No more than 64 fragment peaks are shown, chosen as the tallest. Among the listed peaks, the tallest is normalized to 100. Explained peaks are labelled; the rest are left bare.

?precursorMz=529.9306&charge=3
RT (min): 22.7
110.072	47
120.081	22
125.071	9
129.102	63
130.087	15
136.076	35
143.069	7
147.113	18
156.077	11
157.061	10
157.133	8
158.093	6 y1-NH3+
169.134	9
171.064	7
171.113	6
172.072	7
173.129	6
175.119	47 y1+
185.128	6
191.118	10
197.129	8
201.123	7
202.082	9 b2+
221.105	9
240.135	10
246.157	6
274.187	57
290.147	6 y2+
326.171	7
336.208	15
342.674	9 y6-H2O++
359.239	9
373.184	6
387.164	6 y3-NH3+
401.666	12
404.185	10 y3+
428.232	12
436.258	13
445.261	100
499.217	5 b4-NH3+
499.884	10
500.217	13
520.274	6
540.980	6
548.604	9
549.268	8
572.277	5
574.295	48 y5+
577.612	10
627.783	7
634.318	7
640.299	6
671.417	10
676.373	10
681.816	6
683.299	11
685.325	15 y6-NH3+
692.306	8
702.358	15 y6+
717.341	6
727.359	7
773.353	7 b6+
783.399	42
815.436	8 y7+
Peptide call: SNEK[+57.0215]EQLQGLNDR - weak; else [+57.0215]-SNEKEQLQGLNDR - very weak; else SNE[+57.0215]KEQLQGLNDR - very weak; else SNEKE[+57.0215]QLQGLNDR - very weak
Measured neutral mass: 1586.770 Da

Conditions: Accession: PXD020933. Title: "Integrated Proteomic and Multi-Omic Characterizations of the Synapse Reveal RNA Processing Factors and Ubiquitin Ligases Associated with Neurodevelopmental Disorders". The study's record names Homo sapiens and Mus musculus. Sample conditions: strain: hiPSC-derived induced neurons; material: induced neurons; time: 3 weeks; extract: postsynaptic density fraction. The proteins underwent trypsin digestion. For these measurements the instrument was Q Exactive and fragmentation was done by HCD.